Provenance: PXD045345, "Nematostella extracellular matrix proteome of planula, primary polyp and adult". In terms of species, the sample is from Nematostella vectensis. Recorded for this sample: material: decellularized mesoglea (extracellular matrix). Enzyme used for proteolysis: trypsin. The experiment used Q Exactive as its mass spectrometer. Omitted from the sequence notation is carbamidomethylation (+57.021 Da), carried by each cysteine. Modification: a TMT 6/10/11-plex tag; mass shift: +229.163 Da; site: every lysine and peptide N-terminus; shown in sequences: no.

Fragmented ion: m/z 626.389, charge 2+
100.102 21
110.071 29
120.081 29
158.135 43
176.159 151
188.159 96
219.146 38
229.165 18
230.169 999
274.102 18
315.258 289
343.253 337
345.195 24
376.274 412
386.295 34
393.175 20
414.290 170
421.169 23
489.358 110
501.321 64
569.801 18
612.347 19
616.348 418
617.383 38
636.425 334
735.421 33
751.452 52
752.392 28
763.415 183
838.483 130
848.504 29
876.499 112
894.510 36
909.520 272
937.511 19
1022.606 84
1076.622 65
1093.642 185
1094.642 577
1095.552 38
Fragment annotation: 376.274 (y1 +K), 489.358 (y2 +I), 636.425 (y3 +F), 751.452 (y4 +D), 838.483 (y5 +S), 909.520 (y6 +A), 343.253 (b1 +I), 414.290 (b2 +A), 501.321 (b3 +S), 616.348 (b4 +D), 763.415 (b5 +F), 876.499 (b6 +I), 315.258 (a1), 386.295 (a2), 735.421 (a5), 848.504 (a6), 617.383 (prec-H2O^2), 274.102 (ASD internal), 421.169 (ASDF internal), 120.081 (F immonium), 230.169 (intact tag)
Call: IASDFIK
Confidence: 99%
Modifications: only the fixed ones
Monoisotopic mass: 1250.7640 Da
Intensity explained: 73%
Bond coverage: 6 of 6
Stretches of unproven order: none